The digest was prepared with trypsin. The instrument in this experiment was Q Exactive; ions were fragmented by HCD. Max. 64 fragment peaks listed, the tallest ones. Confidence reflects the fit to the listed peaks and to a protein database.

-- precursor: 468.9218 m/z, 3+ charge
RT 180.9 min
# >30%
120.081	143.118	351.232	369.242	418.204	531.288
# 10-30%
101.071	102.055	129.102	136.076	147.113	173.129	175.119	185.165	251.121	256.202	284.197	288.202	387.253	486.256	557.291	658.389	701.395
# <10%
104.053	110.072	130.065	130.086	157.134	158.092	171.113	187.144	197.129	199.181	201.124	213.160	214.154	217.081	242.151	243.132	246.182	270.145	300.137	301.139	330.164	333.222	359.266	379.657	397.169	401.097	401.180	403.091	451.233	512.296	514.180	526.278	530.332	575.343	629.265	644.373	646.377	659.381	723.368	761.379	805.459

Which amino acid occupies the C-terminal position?
It is arginine (R).

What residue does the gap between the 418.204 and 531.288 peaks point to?
The difference is 113.084, which corresponds to leucine or isoleucine (L/I), residue mass 113.084.

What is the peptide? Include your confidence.
[Carbamidomethyl]-ILSDAFGLINER (probable, 85%) or none of these (unlikely, 15%)

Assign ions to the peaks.
imm(F) 120.081, y4 531.288, a1 143.118, y3 418.204, y6 701.395, y1 175.119, a2 256.202, b4 486.256, b5 557.291, b2 284.197, imm(E) 102.055, internal-LS-CO 173.129, y5 644.373, b1 171.113, internal-LS 201.124, y3-NH3 401.180, y1-NH3 158.092, b7 761.379

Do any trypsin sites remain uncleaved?
It has none.

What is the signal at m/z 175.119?
Peak m/z 175.119 -> y1: the last residue (R), charge 1+.

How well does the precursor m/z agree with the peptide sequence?
Referenced to the computed m/z of 468.9209, the error is +1.9 ppm.

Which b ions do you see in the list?
b1, b2, b4, b5 and b7.